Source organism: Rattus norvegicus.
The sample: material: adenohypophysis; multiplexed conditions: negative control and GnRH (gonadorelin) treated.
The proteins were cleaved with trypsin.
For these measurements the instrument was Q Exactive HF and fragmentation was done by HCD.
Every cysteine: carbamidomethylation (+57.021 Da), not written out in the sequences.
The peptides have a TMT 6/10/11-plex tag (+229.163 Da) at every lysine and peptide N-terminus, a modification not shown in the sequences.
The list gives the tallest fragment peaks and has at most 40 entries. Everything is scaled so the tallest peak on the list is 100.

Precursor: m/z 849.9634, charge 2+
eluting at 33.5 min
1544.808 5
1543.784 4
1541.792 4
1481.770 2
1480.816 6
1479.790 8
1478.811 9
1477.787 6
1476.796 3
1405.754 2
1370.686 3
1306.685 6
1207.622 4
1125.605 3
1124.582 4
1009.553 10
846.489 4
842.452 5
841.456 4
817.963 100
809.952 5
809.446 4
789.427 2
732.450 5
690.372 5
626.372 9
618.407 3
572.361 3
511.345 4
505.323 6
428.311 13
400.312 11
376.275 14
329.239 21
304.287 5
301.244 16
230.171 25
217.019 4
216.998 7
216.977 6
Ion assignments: 376.275 [y1] | 505.323 [y2] | 618.407 [y3] | 732.450 [y4] | 846.489 [y5] | 1009.553 [y6] | 1124.582 [y7] | 1370.686 [y9] | 329.239 [b1] | 428.311 [b2] | 690.372 [b4] | 1207.622 [y8-CH4SO] | 1306.685 [y9-CH4SO] | 511.345 [b3-CH4SO] | 626.372 [b4-CH4SO] | 301.244 [a1] | 400.312 [a2] | 817.963 [precursor-CH4SO 2+] | 841.456 [precursor-NH3 2+] | 230.171 [cleaved tag]
Likeliest peptide: VVM[Oxidation]DYNNLEK 99%
PTMs: oxidation on M3
Formula: C69[13C]8H125N15[15N]2O23S
Monoisotopic mass: 1697.9064 Da
Matched intensity: 74%
Backbone bonds with an ion: 9 of 9
Observed mass: 1697.912 Da
Residues the ladder does not order: none